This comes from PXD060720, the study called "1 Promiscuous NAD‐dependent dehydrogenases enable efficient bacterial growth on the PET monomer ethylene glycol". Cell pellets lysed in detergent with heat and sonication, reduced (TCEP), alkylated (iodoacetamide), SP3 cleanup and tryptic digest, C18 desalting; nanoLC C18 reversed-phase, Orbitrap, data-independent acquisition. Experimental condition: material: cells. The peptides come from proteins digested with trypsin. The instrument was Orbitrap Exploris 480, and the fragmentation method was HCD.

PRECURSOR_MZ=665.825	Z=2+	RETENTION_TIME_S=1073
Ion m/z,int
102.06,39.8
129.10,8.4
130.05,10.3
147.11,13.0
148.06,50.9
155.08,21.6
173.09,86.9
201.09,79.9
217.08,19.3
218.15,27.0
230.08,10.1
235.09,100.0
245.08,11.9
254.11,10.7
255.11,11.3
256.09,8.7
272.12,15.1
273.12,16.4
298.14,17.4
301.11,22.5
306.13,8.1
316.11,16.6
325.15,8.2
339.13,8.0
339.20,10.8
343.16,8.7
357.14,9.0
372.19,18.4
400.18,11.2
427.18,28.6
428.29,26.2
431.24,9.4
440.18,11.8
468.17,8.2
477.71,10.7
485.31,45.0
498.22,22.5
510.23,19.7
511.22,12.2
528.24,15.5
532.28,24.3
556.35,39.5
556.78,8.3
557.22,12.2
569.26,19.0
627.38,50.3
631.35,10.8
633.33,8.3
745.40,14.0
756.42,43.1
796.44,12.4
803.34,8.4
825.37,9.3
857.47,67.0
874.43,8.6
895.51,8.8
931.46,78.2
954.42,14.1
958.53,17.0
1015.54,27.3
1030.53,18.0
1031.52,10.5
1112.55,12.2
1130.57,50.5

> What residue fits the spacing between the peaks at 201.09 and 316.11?
The peaks are 115.02 apart, matching aspartate (D) with residue mass 115.03.

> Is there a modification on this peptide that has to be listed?
Negative.

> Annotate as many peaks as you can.
ion	m/z
y1	147.11
y2	218.15
y4	428.29
y5	485.31
y6	556.35
y7	627.38
y8	756.42
y9	857.47
y10	958.53
y11	1015.54
y12	1130.57
b2	201.09
b3	316.11
y1-H2O	129.10
y12-H2O	1112.55
y12-H2O++	556.78
b6-H2O	557.22
a2	173.09
internal GP	155.08
internal ED-CO	217.08
internal ED	245.08
internal EAA-H2O	254.11
internal EAA	272.12
internal AGPI	339.20
E immonium	102.06

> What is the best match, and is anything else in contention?
- AEDGTTEAAGPIAK (prob. 99%)
Probably mixed in: GDGAVGENVTANAR [z=2] - b3 230.08, b4 301.11, b5 400.18, y4 431.24, y5 532.28, y6 631.35, y7 745.40, y9 931.46, y10 1030.53